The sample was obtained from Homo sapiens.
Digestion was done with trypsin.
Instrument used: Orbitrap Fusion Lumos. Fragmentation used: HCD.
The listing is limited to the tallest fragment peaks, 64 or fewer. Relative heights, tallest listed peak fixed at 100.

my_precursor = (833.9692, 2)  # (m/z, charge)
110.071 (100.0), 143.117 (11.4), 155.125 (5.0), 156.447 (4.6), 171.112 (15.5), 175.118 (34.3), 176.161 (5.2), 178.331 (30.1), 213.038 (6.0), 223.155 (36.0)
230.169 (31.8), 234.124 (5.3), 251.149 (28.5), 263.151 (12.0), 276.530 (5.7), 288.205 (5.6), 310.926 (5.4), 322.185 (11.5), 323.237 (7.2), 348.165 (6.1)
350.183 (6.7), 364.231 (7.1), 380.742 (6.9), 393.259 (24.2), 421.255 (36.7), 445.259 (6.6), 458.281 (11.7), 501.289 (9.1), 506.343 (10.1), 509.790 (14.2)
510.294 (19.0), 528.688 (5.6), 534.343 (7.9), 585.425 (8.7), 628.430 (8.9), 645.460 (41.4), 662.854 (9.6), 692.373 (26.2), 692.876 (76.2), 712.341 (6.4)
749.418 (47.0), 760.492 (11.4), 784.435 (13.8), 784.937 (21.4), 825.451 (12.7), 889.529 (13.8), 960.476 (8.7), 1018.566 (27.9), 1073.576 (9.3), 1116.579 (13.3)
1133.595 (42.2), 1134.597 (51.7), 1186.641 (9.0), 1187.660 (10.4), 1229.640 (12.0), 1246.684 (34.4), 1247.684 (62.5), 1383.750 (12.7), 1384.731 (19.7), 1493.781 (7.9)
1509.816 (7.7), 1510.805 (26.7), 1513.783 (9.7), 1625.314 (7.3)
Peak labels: y1 (175.118), y2 (288.205), y3 (645.460), y4 (760.492), y5 (889.529), y6 (1018.566), y6(2+) (509.790), y7 (1133.595), y8 (1246.684), y9 (1383.750), y9(2+) (692.373), y11(2+) (784.435), b2 (171.112), b4 (421.255), b5 (534.343), y3-NH3 (628.430), y7-NH3 (1116.579), y8-NH3 (1229.640), a2 (143.117), a4 (393.259), a5 (506.343), p-NH3(2+) (825.451), int(LH-CO) (223.155), int(LH) (251.149), int(ALH) (322.185), int(LHL) (364.231), imm H (110.071), intact tag (230.169), y11(2+) M+1 (784.937), y7 M+1 (1134.597)
Candidate peptides:
- VALHLDEEDK(+229.16)LR 0.99
Mods: a TMT 6/10/11-plex tag on K10 | Molecular formula: C70[13C]4H124N19[15N]O23 | Mass error: -0.9 ppm | Source protein: Kynureninase (KYNU, Q16719) | Residues: 29-40 | Precursor neutral mass: 1665.924 Da | Residues the ladder does not order: none